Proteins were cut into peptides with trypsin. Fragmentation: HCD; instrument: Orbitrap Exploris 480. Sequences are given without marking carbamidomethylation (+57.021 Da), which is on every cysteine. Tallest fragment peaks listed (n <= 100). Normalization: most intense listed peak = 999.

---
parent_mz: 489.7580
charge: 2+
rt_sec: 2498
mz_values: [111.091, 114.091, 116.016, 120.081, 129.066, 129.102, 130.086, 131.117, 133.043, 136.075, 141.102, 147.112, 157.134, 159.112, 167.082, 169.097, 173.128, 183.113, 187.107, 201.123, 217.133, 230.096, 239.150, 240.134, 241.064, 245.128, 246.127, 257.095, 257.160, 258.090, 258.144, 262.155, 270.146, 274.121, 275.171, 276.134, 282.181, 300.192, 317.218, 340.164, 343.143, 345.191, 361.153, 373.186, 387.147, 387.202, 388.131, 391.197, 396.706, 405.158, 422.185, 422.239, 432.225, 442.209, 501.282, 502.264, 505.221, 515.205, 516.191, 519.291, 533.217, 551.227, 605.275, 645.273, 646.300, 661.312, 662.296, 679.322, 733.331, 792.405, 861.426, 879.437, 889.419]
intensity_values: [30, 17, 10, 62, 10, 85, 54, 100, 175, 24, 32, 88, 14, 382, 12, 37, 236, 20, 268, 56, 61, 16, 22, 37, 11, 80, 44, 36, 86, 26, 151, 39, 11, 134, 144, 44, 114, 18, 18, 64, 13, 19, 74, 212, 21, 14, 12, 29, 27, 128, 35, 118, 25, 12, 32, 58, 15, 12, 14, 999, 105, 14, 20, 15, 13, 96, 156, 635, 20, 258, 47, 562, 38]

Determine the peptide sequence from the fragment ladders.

At charge 2+, a precursor m/z of 489.7580 gives a neutral mass of 977.501 Da.

y ions: C-terminus first, starting mass water plus a proton (19.018):
y1 147.112: +128.094 = K
y2 275.171: +128.059 = Q
y3 422.239: +147.068 = F
y4 519.291: +97.052 = P
y5 679.322: +160.031 = C(+57.02)
y6 792.405: +113.083 = L/I
y7 879.437: +87.032 = S
From the end of the y ladder to the whole peptide (MH+): 99.07 = V

Here is the b series, read from the N-terminus and starting from a proton (1.007):
b2 187.107: +186.100 = maybe S + V; order not shown
b3 300.192: +113.085 = L/I

Peptide matched to the spectrum: VSICPFQK, computed mass 977.500 Da. Note that the steps do not separate L from I.

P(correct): 0.99
Ions assigned:
  147.112 y1
  275.171 y2
  422.239 y3
  519.291 y4
  679.322 y5
  340.164 y5 2+
  792.405 y6
  396.706 y6 2+
  879.437 y7
  187.107 b2
  300.192 b3
  129.102 y1-H2O
  130.086 y1-NH3
  257.160 y2-H2O
  258.144 y2-NH3
  501.282 y4-H2O
  502.264 y4-NH3
  662.296 y5-NH3
  861.426 y7-H2O
  169.097 b2-H2O
  282.181 b3-H2O
  442.209 b4-H2O
  159.112 a2
  173.128 int. SI-CO
  183.113 int. SI-H2O
  201.123 int. SI
  217.133 int. PF-CO
  230.096 int. CP-CO
  245.128 int. PF
  246.127 int. IC-CO
  258.090 int. CP
  274.121 int. IC
  276.134 int. FQ
  343.143 int. SIC-H2O
  361.153 int. SIC
  373.186 int. PFQ
  405.158 int. CPF
  533.217 int. CPFQ
  120.081 F immonium
  133.043 C(cam) immonium